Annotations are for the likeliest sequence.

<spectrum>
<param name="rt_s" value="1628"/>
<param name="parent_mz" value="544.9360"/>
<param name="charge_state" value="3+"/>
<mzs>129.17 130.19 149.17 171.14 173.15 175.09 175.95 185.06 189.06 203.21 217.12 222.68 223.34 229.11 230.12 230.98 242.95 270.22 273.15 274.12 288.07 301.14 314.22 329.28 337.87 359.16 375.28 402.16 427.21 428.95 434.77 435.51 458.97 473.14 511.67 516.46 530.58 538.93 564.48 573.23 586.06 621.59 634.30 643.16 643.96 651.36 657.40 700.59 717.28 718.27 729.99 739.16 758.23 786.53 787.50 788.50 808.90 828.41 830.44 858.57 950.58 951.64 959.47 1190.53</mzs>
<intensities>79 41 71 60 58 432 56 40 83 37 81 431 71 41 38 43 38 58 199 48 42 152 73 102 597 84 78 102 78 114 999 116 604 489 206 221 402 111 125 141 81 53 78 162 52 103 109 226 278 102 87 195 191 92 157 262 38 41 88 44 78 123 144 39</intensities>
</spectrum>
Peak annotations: y(1) +R = 175.09 | y(3)²⁺ +LR = 222.68 | y(4) +E = 573.23 | y(5)²⁺ +T = 337.87 | y(6)²⁺ +E = 402.16 | y(7)²⁺ +I = 458.97 | y(8)²⁺ +D = 516.46 | y(10)²⁺ +NR = 651.36 | y(10)³⁺ = 434.77 | y(11)³⁺ +D = 473.14 | b(2) +TD = 217.12 | b(6) = 717.28 | b(6)²⁺ = 359.16 | b(7) +I = 830.44 | b(8) +E = 959.47 | b(9)²⁺ +T = 530.58 | b(12)²⁺ +ELR = 729.99 | y(3)-NH3 = 427.21 | y(5)-NH3 = 657.40 | a(2) = 189.06 | prec-H2O³⁺ = 538.93 | b(6) 13C = 718.27
Ranked matches:
1. TDDNRDIETELRR - almost certain, 99%
Mods: none | Matched intensity: 60% | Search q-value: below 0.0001 | Species: Mycolicibacterium smegmatis | Measured neutral mass: 1631.786 Da

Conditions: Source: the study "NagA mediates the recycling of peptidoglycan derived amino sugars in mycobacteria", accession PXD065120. Material from Mycolicibacterium smegmatis was analysed. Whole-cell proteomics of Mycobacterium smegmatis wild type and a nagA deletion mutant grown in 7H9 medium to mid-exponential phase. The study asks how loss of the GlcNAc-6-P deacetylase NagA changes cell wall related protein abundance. Experimental condition: material: whole cells; medium: Middlebrook 7H9; time: mid-exponential phase (OD600 0.8); genotype: wild type. The protease here was trypsin. What were the spectra measured on? Orbitrap Fusion. Fragment m/z values are accurate only to about 0.5.